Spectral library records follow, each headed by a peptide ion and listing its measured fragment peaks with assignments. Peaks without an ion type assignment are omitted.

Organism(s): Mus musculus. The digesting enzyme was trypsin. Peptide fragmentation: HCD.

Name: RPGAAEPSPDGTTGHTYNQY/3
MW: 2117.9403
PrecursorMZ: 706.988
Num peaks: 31
101.071 11 imm(Q)
110.072 15 imm(H)
136.076 47 imm(Y)
157.097 7 internal-PS-CO
182.081 49 y1
185.092 17 internal-PS
213.087 24 internal-PD
243.109 7 internal-NQ
254.161 7 b2
270.109 8 internal-PDG
292.129 20 y2-H2O
293.113 18 y2-NH3
340.180 9 b7++
383.695 7 b8++
453.256 17 b5
554.304 13 a6
582.299 100 b6
668.776 8 y12-NH3++
716.333 10 b15++
738.389 27 a8
748.373 26 b8-H2O
757.855 10 b16-H2O++
758.356 11 b16-H2O++ isotope
766.384 77 b8
766.857 11 b16++
896.905 9 b18-NH3++
905.413 16 b18++
905.912 21 b18++ isotope
960.433 10 b19-H2O++
969.434 8 b19++
978.462 14 b10
Estimated probability: 99%